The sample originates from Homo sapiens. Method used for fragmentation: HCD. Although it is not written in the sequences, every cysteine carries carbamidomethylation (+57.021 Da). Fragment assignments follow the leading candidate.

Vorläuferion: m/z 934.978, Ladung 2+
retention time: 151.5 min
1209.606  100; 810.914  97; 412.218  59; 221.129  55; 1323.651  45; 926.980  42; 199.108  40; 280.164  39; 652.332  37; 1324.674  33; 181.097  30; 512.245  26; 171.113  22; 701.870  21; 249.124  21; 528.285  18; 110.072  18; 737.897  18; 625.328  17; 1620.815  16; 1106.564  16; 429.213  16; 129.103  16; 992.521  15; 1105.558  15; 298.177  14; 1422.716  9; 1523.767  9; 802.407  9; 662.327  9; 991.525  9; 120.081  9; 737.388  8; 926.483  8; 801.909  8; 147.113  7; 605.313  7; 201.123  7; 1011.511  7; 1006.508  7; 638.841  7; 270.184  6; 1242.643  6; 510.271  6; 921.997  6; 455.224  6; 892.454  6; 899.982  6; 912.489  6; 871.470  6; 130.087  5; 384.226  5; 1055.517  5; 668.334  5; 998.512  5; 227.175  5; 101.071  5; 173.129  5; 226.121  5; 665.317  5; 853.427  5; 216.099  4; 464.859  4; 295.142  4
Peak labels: 455.224 [y4], 512.245 [y5 +G], 625.328 [y6 +I], 1011.511 [y10], 1209.606 [y12 +PT], 605.313 [y12^2+], 1323.651 [y13 +N], 662.327 [y13^2+], 1422.716 [y14 +V], 1523.767 [y15 +T], 1620.815 [y16 +P], 810.914 [y16^2+], 249.124 [b2 +TF], 892.454 [y9-H2O], 801.909 [y16-H2O^2+], 802.407 [y16-NH3^2+], 429.213 [b4-H2O], 528.285 [b5-H2O], 221.129 [a2], 171.113 [internal-IG], 173.129 [internal-TV-CO], 181.097 [internal-PT-H2O], 199.108 [internal-PT], 201.123 [internal-TV], 280.164 [internal-PTV-H2O], 298.177 [internal-PTV], 412.218 [internal-PTVN], 110.072 [immonium H], 120.081 [immonium F]
Peptide candidates:
1. TFPTVNPTTGEVIGHVAE - confident
Modified residues: none; Formula: C83H129N21O28; Monoisotopic mass: 1867.9316 Da; Matched intensity: 67%; Neutral mass: 1867.941 Da; Residues whose order the peaks leave open: T1-F2, P7-T8, T9-V12, H15-E18